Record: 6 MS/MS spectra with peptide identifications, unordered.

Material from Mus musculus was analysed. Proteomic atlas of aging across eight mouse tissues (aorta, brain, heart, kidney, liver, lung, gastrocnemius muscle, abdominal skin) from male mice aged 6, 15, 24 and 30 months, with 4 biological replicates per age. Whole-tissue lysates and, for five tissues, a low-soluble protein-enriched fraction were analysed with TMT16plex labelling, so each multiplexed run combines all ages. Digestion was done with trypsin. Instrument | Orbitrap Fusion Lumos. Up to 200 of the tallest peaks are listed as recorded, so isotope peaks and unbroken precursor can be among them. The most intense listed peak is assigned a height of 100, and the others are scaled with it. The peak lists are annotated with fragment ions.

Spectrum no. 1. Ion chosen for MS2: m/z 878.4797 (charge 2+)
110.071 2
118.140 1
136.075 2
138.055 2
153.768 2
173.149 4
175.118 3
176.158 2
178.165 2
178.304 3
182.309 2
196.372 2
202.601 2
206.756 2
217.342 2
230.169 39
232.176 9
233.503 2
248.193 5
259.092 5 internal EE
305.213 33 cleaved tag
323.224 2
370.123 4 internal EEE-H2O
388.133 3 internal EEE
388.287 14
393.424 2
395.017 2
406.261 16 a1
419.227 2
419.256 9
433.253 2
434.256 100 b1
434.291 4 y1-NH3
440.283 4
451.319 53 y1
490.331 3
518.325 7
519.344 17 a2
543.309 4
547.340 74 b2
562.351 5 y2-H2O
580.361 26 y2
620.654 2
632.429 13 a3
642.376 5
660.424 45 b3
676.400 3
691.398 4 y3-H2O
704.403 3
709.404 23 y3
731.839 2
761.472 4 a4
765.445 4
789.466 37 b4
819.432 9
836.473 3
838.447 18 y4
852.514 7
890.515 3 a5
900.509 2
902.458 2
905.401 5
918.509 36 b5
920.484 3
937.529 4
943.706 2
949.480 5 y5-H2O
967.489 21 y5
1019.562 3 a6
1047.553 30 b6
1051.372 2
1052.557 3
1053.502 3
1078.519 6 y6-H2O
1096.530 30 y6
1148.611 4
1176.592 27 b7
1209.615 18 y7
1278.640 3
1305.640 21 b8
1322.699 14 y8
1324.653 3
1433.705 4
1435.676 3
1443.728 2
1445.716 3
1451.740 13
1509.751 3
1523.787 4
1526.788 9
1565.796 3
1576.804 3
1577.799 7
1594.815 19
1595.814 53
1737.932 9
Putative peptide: [+304.2071]-EIIEEEEEK[+304.2071]
Assignment confidence: confident
Source protein: cGMP-inhibited 3',5'-cyclic phosphodiesterase 3B (Pde3b, Q61409)

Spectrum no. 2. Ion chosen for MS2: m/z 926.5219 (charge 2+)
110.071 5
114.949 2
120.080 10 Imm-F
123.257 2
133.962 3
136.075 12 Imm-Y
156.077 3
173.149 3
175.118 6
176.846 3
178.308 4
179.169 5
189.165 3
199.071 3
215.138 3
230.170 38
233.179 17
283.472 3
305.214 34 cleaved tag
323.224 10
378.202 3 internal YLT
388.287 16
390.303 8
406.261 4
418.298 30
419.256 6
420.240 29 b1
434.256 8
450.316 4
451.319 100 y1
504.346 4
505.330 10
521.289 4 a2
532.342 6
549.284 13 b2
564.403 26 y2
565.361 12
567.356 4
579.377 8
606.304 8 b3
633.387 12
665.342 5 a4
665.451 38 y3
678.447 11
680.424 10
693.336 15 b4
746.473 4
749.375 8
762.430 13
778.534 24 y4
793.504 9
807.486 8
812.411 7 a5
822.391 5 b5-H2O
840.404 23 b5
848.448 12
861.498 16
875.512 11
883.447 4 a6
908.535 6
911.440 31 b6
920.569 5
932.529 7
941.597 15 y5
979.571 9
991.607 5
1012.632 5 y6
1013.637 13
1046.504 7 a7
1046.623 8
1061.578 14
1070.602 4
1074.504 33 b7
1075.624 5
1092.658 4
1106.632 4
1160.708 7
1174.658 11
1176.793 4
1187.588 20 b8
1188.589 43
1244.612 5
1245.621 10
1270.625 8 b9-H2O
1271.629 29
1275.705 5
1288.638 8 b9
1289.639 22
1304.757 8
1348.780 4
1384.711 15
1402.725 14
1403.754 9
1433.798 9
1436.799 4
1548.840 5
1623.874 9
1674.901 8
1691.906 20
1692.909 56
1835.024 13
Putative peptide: [+304.2071]-DEGSFAYLTIK[+304.2071]
Assignment confidence: confident
Source protein: Damage-control phosphatase ARMT1 (Armt1, A6H630)

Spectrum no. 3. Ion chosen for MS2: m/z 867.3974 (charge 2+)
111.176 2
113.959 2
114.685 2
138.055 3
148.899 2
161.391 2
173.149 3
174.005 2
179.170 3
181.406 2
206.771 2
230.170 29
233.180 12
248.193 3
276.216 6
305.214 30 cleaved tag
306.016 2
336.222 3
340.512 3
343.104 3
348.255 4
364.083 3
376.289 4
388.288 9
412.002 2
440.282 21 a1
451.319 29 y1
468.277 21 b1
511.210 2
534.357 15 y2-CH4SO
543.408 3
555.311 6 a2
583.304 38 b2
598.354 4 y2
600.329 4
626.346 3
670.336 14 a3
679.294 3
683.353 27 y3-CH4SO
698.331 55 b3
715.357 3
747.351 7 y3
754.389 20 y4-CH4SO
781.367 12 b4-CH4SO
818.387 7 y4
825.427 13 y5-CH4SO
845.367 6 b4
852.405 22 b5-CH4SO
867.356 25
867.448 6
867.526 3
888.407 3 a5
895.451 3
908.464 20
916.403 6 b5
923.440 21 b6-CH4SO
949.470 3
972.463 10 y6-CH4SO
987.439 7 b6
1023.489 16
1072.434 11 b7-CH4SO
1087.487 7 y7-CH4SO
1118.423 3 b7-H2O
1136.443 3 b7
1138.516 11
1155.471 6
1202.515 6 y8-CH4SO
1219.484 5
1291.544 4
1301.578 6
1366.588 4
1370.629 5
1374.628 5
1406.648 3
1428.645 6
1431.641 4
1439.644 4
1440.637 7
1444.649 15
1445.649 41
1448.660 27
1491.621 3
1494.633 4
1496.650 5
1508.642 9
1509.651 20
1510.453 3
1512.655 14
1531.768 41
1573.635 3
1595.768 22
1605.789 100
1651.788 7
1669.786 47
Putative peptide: [+304.2071]-YDDM[+15.9949]AAC[+45.9877]M[+15.9949]K[+304.2071]
Assignment confidence: fairly confident

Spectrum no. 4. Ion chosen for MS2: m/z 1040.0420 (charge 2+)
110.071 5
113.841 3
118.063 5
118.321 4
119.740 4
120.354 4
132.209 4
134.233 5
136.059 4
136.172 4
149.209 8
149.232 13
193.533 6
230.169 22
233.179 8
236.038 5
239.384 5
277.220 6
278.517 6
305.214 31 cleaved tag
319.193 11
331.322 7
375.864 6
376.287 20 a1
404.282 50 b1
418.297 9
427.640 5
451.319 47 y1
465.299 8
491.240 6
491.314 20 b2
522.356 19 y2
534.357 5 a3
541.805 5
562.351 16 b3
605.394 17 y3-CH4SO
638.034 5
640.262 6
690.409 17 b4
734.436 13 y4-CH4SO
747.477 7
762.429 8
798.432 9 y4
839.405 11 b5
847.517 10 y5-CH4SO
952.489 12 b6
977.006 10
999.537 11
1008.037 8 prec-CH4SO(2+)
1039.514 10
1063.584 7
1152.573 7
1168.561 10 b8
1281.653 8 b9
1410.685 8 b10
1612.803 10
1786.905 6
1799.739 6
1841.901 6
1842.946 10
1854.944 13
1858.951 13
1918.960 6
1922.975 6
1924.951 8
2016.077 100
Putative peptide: [+304.2071]-VSAQC[+45.9877]LSEIEM[+15.9949]AK[+304.2071]
Assignment confidence: fairly confident

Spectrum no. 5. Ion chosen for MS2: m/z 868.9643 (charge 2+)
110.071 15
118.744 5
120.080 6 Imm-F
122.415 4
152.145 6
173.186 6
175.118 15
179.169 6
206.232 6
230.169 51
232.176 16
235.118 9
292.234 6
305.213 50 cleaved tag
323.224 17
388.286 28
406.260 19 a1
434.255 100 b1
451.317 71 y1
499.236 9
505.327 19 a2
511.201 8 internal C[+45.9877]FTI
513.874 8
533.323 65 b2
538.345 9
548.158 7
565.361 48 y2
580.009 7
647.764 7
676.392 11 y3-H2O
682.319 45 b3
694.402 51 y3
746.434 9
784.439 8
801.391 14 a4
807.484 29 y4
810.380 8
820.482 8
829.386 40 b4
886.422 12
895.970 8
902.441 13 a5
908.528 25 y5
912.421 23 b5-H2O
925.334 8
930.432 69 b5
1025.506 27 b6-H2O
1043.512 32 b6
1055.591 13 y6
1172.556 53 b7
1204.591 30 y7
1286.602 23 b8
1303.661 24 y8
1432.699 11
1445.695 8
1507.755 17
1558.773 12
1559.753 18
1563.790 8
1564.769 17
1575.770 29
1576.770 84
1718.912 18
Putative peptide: [+304.2071]-EVC[+45.9877]FTIENK[+304.2071]
Assignment confidence: fairly confident
Source protein: Staphylococcal nuclease domain-containing protein 1 (Snd1, Q78PY7)

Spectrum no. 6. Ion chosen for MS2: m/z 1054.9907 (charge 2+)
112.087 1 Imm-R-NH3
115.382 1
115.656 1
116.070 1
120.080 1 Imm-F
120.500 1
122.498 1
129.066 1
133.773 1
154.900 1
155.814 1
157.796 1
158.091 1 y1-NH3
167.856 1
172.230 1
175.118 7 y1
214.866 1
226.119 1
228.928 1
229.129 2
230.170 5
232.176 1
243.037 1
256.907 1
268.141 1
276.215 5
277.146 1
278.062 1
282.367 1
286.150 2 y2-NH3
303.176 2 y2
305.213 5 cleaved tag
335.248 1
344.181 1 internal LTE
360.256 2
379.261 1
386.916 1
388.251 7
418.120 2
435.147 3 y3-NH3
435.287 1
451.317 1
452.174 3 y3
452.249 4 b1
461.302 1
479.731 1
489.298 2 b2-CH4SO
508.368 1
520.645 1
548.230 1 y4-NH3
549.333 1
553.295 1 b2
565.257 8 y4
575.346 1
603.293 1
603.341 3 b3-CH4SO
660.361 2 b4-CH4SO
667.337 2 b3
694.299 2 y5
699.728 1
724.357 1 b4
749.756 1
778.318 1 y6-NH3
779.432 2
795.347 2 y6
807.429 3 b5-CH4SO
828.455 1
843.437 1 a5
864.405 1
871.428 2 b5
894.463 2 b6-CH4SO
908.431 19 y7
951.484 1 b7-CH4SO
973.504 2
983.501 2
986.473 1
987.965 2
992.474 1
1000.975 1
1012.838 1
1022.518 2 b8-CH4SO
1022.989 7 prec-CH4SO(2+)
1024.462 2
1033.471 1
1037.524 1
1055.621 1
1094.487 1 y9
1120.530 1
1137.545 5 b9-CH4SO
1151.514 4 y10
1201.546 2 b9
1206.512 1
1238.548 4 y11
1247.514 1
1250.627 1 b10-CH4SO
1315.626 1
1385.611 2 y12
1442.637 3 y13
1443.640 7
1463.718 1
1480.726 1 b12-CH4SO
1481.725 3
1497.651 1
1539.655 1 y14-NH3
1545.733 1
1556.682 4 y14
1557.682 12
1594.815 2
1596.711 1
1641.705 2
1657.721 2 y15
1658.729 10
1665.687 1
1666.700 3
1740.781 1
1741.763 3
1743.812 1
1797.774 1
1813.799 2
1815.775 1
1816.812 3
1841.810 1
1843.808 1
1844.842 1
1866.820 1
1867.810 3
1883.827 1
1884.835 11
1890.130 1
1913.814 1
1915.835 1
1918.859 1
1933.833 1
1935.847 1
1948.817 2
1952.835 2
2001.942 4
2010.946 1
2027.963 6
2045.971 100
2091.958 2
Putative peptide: [+304.2071]-M[+15.9949]TNGFSGADLTEIC[+45.9877]QR
Assignment confidence: fairly confident
Source protein: Transitional endoplasmic reticulum ATPase (Vcp, Q01853)